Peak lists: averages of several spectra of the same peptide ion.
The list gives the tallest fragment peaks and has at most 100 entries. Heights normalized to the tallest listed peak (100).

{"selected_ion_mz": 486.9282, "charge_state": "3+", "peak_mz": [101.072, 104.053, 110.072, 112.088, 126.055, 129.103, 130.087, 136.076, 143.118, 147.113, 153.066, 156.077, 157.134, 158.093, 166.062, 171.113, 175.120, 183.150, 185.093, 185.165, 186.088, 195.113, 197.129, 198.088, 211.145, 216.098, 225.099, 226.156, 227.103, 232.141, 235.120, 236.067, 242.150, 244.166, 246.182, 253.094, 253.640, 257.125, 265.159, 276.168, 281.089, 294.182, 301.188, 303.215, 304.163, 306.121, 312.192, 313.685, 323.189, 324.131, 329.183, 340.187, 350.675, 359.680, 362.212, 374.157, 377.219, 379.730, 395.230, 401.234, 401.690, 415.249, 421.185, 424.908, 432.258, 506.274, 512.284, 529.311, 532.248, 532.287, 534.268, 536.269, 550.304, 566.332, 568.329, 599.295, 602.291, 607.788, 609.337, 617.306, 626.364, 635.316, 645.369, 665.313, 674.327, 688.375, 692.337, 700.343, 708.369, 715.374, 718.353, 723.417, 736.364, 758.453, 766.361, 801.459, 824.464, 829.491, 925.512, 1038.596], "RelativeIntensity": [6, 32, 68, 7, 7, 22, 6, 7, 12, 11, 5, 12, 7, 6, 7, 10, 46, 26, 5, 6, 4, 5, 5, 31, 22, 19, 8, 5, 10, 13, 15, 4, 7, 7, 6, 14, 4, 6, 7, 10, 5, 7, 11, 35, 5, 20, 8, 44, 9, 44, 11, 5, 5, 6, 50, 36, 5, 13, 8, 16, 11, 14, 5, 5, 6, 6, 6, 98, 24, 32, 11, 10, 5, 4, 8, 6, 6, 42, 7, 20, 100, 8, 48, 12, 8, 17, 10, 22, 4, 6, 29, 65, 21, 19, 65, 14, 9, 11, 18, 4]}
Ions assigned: y_1 +R (175.120), y_2 +E (304.163), y_3 +K (432.258), y_4 +P (529.311), y_4++ (265.159), y_5 +P (626.364), y_5++ (313.685), y_6 +P (723.417), y_6++ (362.212), y_7 +T (824.464), y_8 +T (925.512), y_9 +L (1038.596), y_10++ +P (568.329), y_11+++ +H (424.908), b_3 +ADH (324.131), b_4 +P (421.185), b_5 +L (534.268), b_6 +T (635.316), b_7 +T (736.364), y_1-NH3 (158.093), y_4-NH3 (512.284), y_5-NH3 (609.337), b_3-H2O (306.121), b_6-H2O (617.306), b_7-H2O (718.353), b_7-H2O++ (359.680), a_5 (506.274), a_7 (708.369), int(PL-CO) (183.150), int(PP) (195.113), int(PL) (211.145), int(DH-CO) (225.099), int(PK) (226.156), int(HP) (235.120), int(DH) (253.094), int(PLT-H2O) (294.182), int(PLT) (312.192), imm H (110.072), imm R-NH3 (112.088)
Candidates, best first: {"ADHPLTTPPPKER": "almost certain"}
Formula: C64H103N19O20 | Intensity explained: 50% | Taxon: Escherichia coli

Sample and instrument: Organism(s): Escherichia coli. Fragmentation mode: HCD.